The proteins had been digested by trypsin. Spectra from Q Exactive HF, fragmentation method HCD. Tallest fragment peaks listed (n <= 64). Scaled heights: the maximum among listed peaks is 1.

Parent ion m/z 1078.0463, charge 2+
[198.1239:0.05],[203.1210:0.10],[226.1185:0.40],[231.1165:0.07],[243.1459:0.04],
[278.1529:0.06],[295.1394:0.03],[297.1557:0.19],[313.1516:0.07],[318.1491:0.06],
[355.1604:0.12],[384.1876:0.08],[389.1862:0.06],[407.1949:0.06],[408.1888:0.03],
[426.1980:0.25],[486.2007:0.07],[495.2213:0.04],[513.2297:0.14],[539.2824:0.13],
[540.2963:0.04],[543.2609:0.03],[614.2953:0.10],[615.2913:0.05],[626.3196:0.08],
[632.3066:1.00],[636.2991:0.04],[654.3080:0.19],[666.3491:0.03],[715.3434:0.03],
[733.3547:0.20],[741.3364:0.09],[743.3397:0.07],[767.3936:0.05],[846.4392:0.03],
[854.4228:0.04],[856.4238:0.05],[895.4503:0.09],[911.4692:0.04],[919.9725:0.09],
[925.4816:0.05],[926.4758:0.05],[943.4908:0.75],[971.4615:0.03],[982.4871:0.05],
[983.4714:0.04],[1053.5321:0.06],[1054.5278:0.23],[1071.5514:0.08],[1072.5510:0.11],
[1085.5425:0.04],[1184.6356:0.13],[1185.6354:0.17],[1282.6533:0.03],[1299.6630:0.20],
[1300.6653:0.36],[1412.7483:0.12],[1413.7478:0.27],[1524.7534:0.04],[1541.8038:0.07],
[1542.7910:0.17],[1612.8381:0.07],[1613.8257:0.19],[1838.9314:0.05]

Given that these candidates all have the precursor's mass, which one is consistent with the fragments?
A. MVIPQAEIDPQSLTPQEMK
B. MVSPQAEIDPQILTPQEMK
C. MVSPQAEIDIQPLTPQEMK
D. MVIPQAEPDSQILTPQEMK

It's C: MVSPQAEIDIQPLTPQEMK. Matched ions (b and y): 6 for A, 17 for B, 19 for C and 6 for D.

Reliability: very high, 99%
What each peak is: 198.1239: internal PQ-CO; 203.1210: a2+; 226.1185: internal PQ; 231.1165: b2+; 278.1529: y2+; 295.1394: internal SPQ-H2O; 297.1557: internal PQA; 313.1516: internal SPQ; 318.1491: b3+; 355.1604: internal PQE; 384.1876: internal SPQA; 389.1862: y3-H2O+; 407.1949: y3+; 426.1980: internal PQAE; 486.2007: internal PQEM; 539.2824: internal PQAEI; 543.2609: b5+; 614.2953: b6+; 632.3066: y5+; 654.3080: internal PQAEID; 666.3491: internal PLTPQE; 715.3434: y6-H2O+; 733.3547: y6+; 743.3397: b7+; 846.4392: y7+; 856.4238: b8+; 925.4816: y8-H2O+; 926.4758: y8-NH3+; 943.4908: y8+; 971.4615: b9+; 1053.5321: y9-H2O+; 1054.5278: y9-NH3+; 1071.5514: y9+; 1184.6356: y10+; 1185.6354: y10+ 13C; 1299.6630: y11+; 1412.7483: y12+; 1524.7534: y13-NH3+; 1541.8038: y13+; 1612.8381: y14+